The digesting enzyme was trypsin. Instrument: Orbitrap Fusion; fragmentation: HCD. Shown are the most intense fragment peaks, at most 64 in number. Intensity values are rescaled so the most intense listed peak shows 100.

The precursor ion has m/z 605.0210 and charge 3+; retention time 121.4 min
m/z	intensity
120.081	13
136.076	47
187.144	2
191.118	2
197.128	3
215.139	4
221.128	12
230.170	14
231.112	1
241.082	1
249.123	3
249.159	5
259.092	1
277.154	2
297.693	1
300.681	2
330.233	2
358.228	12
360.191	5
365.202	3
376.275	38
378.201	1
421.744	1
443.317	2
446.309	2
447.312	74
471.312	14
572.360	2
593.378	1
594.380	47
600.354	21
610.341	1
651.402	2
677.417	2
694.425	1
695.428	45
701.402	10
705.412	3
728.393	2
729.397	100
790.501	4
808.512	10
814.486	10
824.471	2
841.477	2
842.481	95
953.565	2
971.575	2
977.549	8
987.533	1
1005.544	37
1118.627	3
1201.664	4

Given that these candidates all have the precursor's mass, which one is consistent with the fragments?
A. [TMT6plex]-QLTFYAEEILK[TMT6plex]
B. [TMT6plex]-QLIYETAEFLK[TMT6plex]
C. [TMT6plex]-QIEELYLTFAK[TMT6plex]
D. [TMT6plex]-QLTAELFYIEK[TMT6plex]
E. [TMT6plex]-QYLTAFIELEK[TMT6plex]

C
Looking at matched b and y ions, we get 4 for A, 4 for B, 14 for C, 4 for D and 2 for E.

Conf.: 99%
Peak assignments: 120.081: immonium F; 136.076: immonium Y; 187.144: int(LT-28); 197.128: int(LT-18); 215.139: int(LT); 221.128: int(TF-28); 230.170: cleaved tag; 231.112: int(TF-18); 241.082: int(EE-18); 249.123: int(TF); 249.159: int(LY-28); 259.092: int(EE); 277.154: int(LY); 297.693: y3^2+; 330.233: a1; 358.228: b1; 360.191: int(YLT-18); 376.275: y1; 378.201: int(YLT); 443.317: a2; 447.312: y2; 471.312: b2; 572.360: a3; 594.380: y3; 600.354: b3; 677.417: y4-18; 695.428: y4; 701.402: a4; 729.397: b4; 790.501: y5-18; 808.512: y5; 814.486: a5; 824.471: b5-18; 842.481: b5; 953.565: y6-18; 971.575: y6; 977.549: a6; 987.533: b6-18; 1005.544: b6; 1118.627: b7; 1201.664: b8-18